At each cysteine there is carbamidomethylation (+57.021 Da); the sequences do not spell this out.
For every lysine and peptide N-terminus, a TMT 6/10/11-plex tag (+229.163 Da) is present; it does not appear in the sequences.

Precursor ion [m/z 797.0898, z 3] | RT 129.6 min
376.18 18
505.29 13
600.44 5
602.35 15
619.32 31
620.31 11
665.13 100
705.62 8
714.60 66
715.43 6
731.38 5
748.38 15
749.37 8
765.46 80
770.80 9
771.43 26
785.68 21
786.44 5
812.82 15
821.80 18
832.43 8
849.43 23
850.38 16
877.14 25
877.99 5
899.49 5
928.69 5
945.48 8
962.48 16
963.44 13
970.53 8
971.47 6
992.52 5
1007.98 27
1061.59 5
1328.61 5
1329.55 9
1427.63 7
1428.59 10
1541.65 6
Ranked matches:
1. GVLDDLQDNEVLTENEK: confident
Modified residues: only the fixed ones | Molecular formula: C96[13C]8H171N23[15N]2O38 | Calculated monoisotopic mass: 2388.2426 Da | Precursor mass error: +2.1 ppm | Intensity explained: 81% | Bond coverage: 9 of 16 | From protein: Caspase recruitment domain-containing protein 8 (CARD8, Q9Y2G2) | Residues: 470-486 | Organism: Homo sapiens | Precursor neutral mass: 2388.248 Da | Residues the ladder does not order: G1-Q7, D8-N9
Peaks accounted for:
376.18  y1+
505.29  y2+
600.44  b9++
602.35  y3-NH3+
619.32  y3+
620.31  y3+ isotope
665.13  b10++
705.62  b11-H2O++
714.60  b11++
731.38  y4-NH3+
748.38  y4+
749.37  y4+ isotope
765.46  y11-H2O++
770.80  b12++
821.80  b13++ or y12-H2O++
832.43  y5-NH3+
849.43  y5+
850.38  y5+ isotope
877.14  b14-H2O++
945.48  y6-NH3+
962.48  y6+
970.53  b7+
971.47  b7+ isotope
1007.98  b16++
1061.59  y7+
1328.61  b10+
1427.63  b11+

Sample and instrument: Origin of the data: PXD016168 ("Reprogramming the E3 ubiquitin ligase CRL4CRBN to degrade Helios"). The biological material was derived from Homo sapiens. Experimental condition: run type: fraction series; strain: Jurkat; material: cells; health: T-cell acute lymphoblastic leukemia cell line; time: 4 hours; tmt channels: vehicle (DMSO) x3, ALV1 1 µM, ALV2 1 µM; fraction: 6. Proteins were digested with trypsin. The instrument was Orbitrap Fusion Lumos, and the fragmentation method was CID. Expect fragment mass errors of up to 0.5 m/z.